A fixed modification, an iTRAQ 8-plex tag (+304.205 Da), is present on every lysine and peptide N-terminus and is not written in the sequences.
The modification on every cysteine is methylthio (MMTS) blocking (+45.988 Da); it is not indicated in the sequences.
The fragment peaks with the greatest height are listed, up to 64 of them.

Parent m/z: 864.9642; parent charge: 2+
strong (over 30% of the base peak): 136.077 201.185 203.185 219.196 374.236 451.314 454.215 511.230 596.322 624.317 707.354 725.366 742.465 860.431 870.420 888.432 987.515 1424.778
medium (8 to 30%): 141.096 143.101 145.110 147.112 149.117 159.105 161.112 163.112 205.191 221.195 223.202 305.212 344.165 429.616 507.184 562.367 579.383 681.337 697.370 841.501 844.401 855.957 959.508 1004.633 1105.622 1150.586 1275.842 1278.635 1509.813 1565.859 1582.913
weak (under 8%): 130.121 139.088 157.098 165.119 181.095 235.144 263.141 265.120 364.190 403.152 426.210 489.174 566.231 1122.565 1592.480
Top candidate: CGLTYVYQK
Probability: 99%
Modified residues: only the fixed ones
Monoisotopic mass: 1727.9200 Da
Error: -3.6 ppm
Bonds covered: 8 of 8
Measured neutral mass: 1727.914 Da
Order taken from the database: none
Interpreted peaks: 136.077 = immonium Y | 235.144 = int YV-CO | 263.141 = int YV | 265.120 = int TY | 305.212 = cleaved tag | 364.190 = int TYV | 426.210 = a1 | 451.314 = y1 | 454.215 = b1 | 511.230 = b2 | 562.367 = y2-NH3 | 579.383 = y2 | 596.322 = a3 | 624.317 = b3 | 697.370 = a4 | 707.354 = b4-H2O | 725.366 = b4 | 742.465 = y3 | 841.501 = y4 | 855.957 = parent-H2O^2+ | 860.431 = a5 | 870.420 = b5-H2O | 888.432 = b5 | 959.508 = a6 | 987.515 = b6 | 1105.622 = y6 | 1122.565 = a7 | 1150.586 = b7 | 1278.635 = b8

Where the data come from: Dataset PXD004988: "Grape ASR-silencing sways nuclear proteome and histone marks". Biological source: Vitis vinifera. Nuclei isolated; sequential NaCl, H2SO4 and SDS nuclear protein extraction; trypsin digestion; iTRAQ 8-plex labelling; SCX fractionation into 8 master fractions; nano-LC C18 on LTQ-Orbitrap Velos with CID and HCD data-dependent acquisition. Peptides were generated by digestion with trypsin. Spectra were acquired on LTQ Orbitrap Velos.